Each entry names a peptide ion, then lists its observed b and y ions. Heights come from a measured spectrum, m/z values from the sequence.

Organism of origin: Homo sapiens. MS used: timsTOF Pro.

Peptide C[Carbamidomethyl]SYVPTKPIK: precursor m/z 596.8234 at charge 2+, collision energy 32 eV
1046.534(84%) b9
945.577(45%) y8
933.450(35%) b8
782.513(42%) y7
683.445(100%) y6
586.392(82%) y5
510.202(93%) b4
411.133(65%) b3
357.250(61%) y3

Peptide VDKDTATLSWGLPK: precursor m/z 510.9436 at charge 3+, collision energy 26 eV
972.551(54%) y9
901.514(91%) y8
844.441(47%) b8
800.466(94%) y7
731.357(88%) b7
687.382(100%) y6
630.309(44%) b6
600.350(45%) y5
559.272(46%) b5
458.225(53%) b4
244.166(97%) y2

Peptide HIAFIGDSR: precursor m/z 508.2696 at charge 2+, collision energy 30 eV
878.473(92%) y8
765.389(94%) y7
754.388(65%) b7
694.352(52%) y6
547.283(52%) y5
262.151(100%) y2
251.150(39%) b2

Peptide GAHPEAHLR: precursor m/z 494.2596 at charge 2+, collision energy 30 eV
722.394(100%) y6
700.316(56%) b7
625.342(34%) y5
496.299(53%) y4
363.178(37%) b4

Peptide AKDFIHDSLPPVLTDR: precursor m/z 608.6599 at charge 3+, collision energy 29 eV
1362.738(26%) y12
1027.521(31%) b9
997.568(32%) y9
914.437(61%) b8
910.536(12%) y8
812.920(48%) y14^2
797.452(54%) y7
755.407(53%) y13^2
717.393(54%) b13^2
712.378(36%) b6
700.399(71%) y6
660.851(43%) b12^2
603.346(30%) y5
575.319(5%) b5
562.790(70%) b10^2
514.264(49%) b9^2
504.278(33%) y4
457.722(62%) b8^2
399.229(100%) y7^2
391.194(35%) y3
350.703(55%) y6^2

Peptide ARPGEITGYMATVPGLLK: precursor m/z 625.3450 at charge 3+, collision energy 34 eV
1147.556(48%) b11
1076.519(43%) b10
945.479(41%) b9
929.549(65%) y9
798.508(87%) y8
782.416(100%) b8
727.471(42%) y7
725.394(36%) b7
626.424(79%) y6
624.346(55%) b6
538.763(71%) b10^2
527.355(92%) y5
511.262(97%) b5
473.243(63%) b9^2
430.302(42%) y4
391.711(62%) b8^2

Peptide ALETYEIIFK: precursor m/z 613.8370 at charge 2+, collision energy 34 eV
1042.546(18%) y8
913.503(38%) y7
812.455(36%) y6
707.325(44%) b6
649.392(100%) y5
520.349(6%) y4
407.265(67%) y3
294.181(64%) y2

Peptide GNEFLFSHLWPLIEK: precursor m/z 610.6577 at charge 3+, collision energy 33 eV
1122.631(67%) y9
898.540(73%) y7
829.951(47%) y13^2
785.456(74%) y6
765.429(100%) y12^2
691.895(43%) y11^2
635.353(70%) y10^2
599.376(45%) y5
561.819(57%) y9^2
518.303(96%) y8^2
276.155(40%) y2

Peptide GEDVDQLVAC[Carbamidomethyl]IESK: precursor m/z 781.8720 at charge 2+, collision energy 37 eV
1505.715(3%) y13
1416.631(1%) b13
1376.673(3%) y12
1329.599(2%) b12
1261.646(4%) y11
1200.557(5%) b11
1162.577(32%) y10
1087.472(3%) b10
1047.550(11%) y9
927.442(6%) b9
919.492(30%) y8
856.405(7%) b8
806.408(100%) y7
757.336(23%) b7
707.339(42%) y6
644.252(13%) b6
636.302(48%) y5
516.194(11%) b5
476.271(9%) y4
401.167(12%) b4
363.187(11%) y3
302.098(9%) b3
234.145(6%) y2

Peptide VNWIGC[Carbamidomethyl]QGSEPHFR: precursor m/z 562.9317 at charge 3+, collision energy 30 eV
1174.506(39%) y10
1117.484(13%) y9
957.454(27%) y8
829.395(59%) y7
794.360(44%) y13^2
772.374(30%) y6
685.342(35%) y5
587.757(52%) y10^2
556.299(51%) y4
479.230(100%) y8^2
459.246(26%) y3
400.198(74%) b3
322.187(52%) y2

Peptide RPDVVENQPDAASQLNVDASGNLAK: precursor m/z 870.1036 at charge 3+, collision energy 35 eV
1316.680(35%) y13
1292.623(32%) b12
1229.648(10%) y12
1196.080(29%) b23^2
1150.549(65%) b10
1101.590(44%) y11
1054.006(38%) b20^2
988.506(38%) y10
938.469(90%) b8
917.458(40%) b17^2
899.950(27%) y18^2
874.463(39%) y9
835.921(46%) y17^2
810.902(35%) b15^2
810.410(28%) b7
775.394(33%) y8
754.360(61%) b14^2
729.881(33%) y15^2
696.367(25%) b6
694.362(45%) y14^2
690.331(63%) b13^2
660.367(49%) y7
646.815(64%) b12^2
615.328(71%) y12^2
611.297(100%) b11^2
589.330(33%) y6
575.778(37%) b10^2
567.325(52%) b5
502.298(26%) y5
469.738(50%) b8^2
468.257(26%) b4
445.277(40%) y4
369.188(25%) b3

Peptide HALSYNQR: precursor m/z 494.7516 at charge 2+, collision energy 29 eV
851.437(69%) y7
780.400(32%) y6
667.316(100%) y5
580.284(56%) y4
572.283(63%) b5
417.220(73%) y3
409.219(54%) b4
322.187(83%) b3

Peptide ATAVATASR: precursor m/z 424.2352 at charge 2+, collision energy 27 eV
675.378(55%) y7
604.341(100%) y6
586.320(68%) b7
515.282(91%) b6
505.273(40%) y5
343.198(77%) b4
333.188(78%) y3
244.129(74%) b3